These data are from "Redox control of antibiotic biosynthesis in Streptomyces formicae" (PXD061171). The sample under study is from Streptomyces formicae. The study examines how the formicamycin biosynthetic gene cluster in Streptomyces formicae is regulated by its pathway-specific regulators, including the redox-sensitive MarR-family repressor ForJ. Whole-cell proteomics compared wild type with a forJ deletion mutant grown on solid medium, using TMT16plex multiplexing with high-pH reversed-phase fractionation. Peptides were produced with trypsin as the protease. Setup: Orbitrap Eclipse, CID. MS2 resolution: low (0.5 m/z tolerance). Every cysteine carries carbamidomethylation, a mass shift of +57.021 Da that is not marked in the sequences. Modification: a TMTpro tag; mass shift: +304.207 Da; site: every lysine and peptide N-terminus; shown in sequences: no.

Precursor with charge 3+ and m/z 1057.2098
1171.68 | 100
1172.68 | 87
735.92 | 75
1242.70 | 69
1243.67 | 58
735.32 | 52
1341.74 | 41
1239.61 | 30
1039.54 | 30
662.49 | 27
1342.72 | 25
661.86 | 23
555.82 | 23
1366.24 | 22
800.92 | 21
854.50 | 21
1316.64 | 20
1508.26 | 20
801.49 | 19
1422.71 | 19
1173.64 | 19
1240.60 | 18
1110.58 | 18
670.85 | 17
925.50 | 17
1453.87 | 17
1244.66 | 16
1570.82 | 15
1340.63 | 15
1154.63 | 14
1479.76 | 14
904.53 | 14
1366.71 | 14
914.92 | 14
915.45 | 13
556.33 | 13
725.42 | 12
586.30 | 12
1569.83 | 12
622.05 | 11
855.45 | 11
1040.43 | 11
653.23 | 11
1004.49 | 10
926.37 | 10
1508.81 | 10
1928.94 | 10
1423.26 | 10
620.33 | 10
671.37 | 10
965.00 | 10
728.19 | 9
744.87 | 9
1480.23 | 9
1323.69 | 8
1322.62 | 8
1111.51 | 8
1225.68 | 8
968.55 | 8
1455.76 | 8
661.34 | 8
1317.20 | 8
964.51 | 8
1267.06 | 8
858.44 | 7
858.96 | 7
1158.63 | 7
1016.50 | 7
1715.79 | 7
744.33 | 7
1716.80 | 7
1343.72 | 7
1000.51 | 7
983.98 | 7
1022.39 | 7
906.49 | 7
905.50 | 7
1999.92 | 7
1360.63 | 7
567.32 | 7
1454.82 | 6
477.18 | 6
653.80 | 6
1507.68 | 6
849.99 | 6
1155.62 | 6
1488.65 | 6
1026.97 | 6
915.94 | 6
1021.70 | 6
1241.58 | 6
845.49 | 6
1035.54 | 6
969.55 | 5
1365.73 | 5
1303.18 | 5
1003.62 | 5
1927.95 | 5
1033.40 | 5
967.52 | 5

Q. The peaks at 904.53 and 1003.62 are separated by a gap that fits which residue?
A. The separation is 99.09, consistent with valine (V) at residue mass 99.07.

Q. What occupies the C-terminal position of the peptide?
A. Histidine (H)

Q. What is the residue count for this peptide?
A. The peptide is 27 residues long.

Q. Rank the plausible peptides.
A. FDSAEANAETFIDLVAPAVHEVVLNGH
Reliability: very strong

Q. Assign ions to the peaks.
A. 555.82: b8^2 or y16-H2O^3 | 567.32: b2 | 586.30: y11^2 | 620.33: y6-H2O or b9^2 | 622.05: y12^2 | 662.49: y13-H2O^2 | 671.37: y13^2 | 725.42: b4 | 728.19: y14^2 | 800.92: b12^2 | 854.50: b5 | 855.45: b5 iso1 | 858.44: b13^2 | 904.53: y8 | 905.50: y8 iso1 | 914.92: b14^2 | 925.50: b6 | 926.37: b6 iso1 | 964.51: b15^2 | 1003.62: y9 | 1039.54: b7 | 1040.43: b7 iso1 | 1110.58: b8 | 1111.51: b8 iso1 | 1154.63: y11-NH3 | 1155.62: y11-NH3 iso1 | 1158.63: y22^2 | 1171.68: y11 | 1172.68: y11 iso1 | 1225.68: y12-NH3 | 1239.61: b9 | 1240.60: b9 iso1 | 1242.70: y12 | 1243.67: y12 iso1 | 1316.64: b22^2 | 1322.62: b10-H2O | 1323.69: b10-NH3 or y13-H2O | 1340.63: b10 | 1341.74: y13 | 1342.72: y13 iso1 | 1365.73: b23^2 | 1422.71: b24^2 | 1479.76: b25^2 | 1508.26: b26^2 | 1569.83: y15 | 1715.79: b13 | 1716.80: b13 iso1 | 1927.95: b15

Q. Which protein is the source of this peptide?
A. Aminopeptidase N (KY5_2782, A0A291Q7N3), residues 46 to 72.

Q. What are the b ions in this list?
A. b2, b4, b5, b6, b7, b8, b9, b10, b12, b13, b14, b15, b22, b23, b24, b25 and b26.